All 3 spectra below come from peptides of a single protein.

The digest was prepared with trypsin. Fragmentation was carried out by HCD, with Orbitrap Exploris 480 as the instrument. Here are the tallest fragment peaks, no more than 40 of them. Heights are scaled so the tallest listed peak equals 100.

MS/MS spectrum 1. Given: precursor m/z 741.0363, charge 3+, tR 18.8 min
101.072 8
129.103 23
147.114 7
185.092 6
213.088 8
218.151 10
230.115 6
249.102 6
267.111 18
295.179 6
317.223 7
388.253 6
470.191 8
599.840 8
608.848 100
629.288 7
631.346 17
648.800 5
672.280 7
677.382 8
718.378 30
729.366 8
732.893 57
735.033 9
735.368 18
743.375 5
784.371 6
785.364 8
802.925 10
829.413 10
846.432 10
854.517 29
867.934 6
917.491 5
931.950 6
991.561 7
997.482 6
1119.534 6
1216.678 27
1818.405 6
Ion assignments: y1 at 147.114; y2 at 218.151; y3 at 317.223; y4 at 388.253; y7 at 631.346; y8 at 718.378; y9 at 846.432; y10 at 917.491; y12 at 1119.534; y18++ at 867.934; y19++ at 931.950; b2 at 230.115; y1-H2O at 129.103; y9-NH3 at 829.413; b2-NH3 at 213.088; b4-NH3 at 470.191; b6-NH3 at 672.280; b7-H2O at 784.371; b7-NH3 at 785.364; a1 at 101.072; parent-H2O+++ at 735.033; parent-NH3+++ at 735.368
Top hit: QTEQMALKTASDAQSGGEAVAK (confidence 99%)

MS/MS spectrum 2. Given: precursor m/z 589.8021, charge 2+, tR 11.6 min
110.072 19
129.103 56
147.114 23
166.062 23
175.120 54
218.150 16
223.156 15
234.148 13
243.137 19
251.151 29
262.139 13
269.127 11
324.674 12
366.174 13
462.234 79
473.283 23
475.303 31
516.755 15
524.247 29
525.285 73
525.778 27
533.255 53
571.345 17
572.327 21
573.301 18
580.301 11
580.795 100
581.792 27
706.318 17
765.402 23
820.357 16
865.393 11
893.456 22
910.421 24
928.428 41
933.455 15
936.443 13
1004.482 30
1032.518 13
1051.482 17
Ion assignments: y1 at 175.120; y4 at 473.283; y6 at 765.402; y7 at 893.456; y8++ at 525.285; b5 at 706.318; b6 at 820.357; b7 at 933.455; b8 at 1004.482; y8-NH3 at 1032.518; y8-NH3++ at 516.755; b2-NH3 at 269.127; parent-H2O++ at 580.795
Top hit: ERQYENIAR (confidence 99%)

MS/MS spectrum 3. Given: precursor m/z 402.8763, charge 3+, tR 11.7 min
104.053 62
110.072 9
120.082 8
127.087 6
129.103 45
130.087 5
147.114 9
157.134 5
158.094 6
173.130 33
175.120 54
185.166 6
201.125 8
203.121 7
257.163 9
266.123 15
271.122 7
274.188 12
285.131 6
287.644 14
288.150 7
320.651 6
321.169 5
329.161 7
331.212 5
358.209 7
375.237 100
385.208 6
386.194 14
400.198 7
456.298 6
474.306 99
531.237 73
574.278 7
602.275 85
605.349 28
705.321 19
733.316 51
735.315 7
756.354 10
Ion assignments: y1 at 175.120; y2 at 274.188; y3 at 375.237; y4 at 474.306; y5 at 605.349; b2 at 288.150; b4 at 531.237; b4++ at 266.123; b5 at 602.275; b6 at 733.316; y1-NH3 at 158.094; y2-NH3 at 257.163; y3-NH3 at 358.209; y4-H2O at 456.298; b2-NH3 at 271.122; a5 at 574.278; a6 at 705.321; VT-CO internal at 173.130; VT internal at 201.125; RQD internal at 400.198; imm M at 104.053
Top hit: MRQDAMVTVR (confidence 99%)

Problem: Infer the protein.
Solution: Methyl-accepting chemotaxis protein (C3Y92_09005, A0A4P6HKB3, Solidesulfovibrio carbinolicus).

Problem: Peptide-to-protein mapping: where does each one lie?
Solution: ERQYENIAR (81-89), MRQDAMVTVR (274-283), QTEQMALKTASDAQSGGEAVAK (451-472).

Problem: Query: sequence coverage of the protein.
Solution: Of 681 residues, they cover 41 (6%).